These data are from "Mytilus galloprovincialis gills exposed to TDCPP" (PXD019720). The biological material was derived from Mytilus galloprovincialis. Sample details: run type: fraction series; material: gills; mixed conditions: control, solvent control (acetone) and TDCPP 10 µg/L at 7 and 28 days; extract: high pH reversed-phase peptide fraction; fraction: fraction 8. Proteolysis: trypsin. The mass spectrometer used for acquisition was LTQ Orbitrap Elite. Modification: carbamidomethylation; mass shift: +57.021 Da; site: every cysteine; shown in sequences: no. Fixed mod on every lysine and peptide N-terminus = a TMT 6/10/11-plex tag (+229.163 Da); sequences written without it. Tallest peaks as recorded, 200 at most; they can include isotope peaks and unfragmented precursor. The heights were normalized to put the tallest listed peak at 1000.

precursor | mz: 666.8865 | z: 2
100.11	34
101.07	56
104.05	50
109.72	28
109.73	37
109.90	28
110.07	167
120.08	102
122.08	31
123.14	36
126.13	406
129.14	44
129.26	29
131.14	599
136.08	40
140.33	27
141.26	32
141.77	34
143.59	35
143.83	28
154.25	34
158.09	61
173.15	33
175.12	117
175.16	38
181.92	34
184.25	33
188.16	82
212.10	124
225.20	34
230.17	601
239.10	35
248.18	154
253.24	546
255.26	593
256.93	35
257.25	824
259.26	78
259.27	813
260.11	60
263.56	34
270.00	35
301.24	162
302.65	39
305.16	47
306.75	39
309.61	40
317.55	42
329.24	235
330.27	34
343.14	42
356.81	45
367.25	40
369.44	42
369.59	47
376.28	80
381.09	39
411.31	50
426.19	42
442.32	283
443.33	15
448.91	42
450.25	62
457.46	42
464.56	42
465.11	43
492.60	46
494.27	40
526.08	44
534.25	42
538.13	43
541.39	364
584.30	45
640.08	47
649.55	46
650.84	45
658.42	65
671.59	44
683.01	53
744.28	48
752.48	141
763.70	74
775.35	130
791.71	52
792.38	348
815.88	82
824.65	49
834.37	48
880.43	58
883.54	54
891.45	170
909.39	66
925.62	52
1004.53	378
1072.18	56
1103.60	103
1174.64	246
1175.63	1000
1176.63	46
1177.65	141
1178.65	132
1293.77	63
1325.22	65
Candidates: {"VIVPNMQFR": "confident, 99%"}
PTMs: only the fixed ones
Formula: C58[13C]4H102N15[15N]O14S
Monoisotopic mass: 1331.7587 Da
Intensity explained: 36%
Bond coverage: 6 of 8
Protein: Exportin-2 (MGAL_10B051738, A0A8B6FRK3)
Precursor neutral mass: 1331.758 Da
Order taken from the database: P4-N5, Q7-F8
Explained peaks:
y1 +R: 175.12
y3 +QF: 450.25
y6 +PNM: 792.38
y7 +V: 891.45
y8 +I: 1004.53
b1 +V: 329.24
b2 +I: 442.32
b3 +V: 541.39
b5 +PN: 752.48
y1-NH3: 158.09
y2-NH3: 305.16
y6-NH3: 775.35
a1: 301.24
PNM internal: 343.14
imm. Q: 101.07
imm. M: 104.05
imm. F: 120.08
cleaved tag: 230.17
reporter ion: 126.13
reporter ion: 129.14
reporter ion: 131.14
b2 iso1: 443.33